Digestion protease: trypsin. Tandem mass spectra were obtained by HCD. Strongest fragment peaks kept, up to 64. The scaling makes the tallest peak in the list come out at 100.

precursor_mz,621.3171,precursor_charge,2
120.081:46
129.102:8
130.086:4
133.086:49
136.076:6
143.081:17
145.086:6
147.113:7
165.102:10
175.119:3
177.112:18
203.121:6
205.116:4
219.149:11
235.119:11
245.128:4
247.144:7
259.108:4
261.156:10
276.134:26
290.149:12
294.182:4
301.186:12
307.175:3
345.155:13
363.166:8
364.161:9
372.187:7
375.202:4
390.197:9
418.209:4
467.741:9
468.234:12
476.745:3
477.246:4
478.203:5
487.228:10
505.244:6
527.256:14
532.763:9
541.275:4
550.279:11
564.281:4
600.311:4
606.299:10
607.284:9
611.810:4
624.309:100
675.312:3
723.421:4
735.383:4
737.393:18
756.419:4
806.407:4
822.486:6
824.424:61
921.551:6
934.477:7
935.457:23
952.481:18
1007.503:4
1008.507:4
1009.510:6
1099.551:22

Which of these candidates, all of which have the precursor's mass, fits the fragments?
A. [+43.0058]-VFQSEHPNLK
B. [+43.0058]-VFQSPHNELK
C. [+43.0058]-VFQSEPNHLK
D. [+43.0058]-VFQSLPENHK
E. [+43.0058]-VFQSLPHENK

The answer is E.

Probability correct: 0.99
Identified fragments: Imm-F (120.081) | y_1-H2O (129.102) | y_1-NH3 (130.086) | b_1 (143.081) | y_1 (147.113) | PH internal (235.119) | y_2 (261.156) | FQ internal (276.134) | b_2 (290.149) | FQS-H2O internal (345.155) | FQS internal (363.166) | PHE internal (364.161) | y_3-H2O (372.187) | y_3 (390.197) | b_3 (418.209) | y_8-H2O^2 (467.741) | y_8-NH3^2 (468.234) | y_8^2 (476.745) | a_4 (477.246) | PHEN internal (478.203) | b_4-H2O (487.228) | b_4 (505.244) | y_4 (527.256) | y_9-H2O^2 (541.275) | y_9^2 (550.279) | b_5-H2O (600.311) | y_5-H2O (606.299) | y_5-NH3 (607.284) | y_5 (624.309) | y_6 (737.393) | y_7-H2O (806.407) | y_7 (824.424) | y_8-H2O (934.477) | y_8-NH3 (935.457) | y_8 (952.481) | y_9 (1099.551)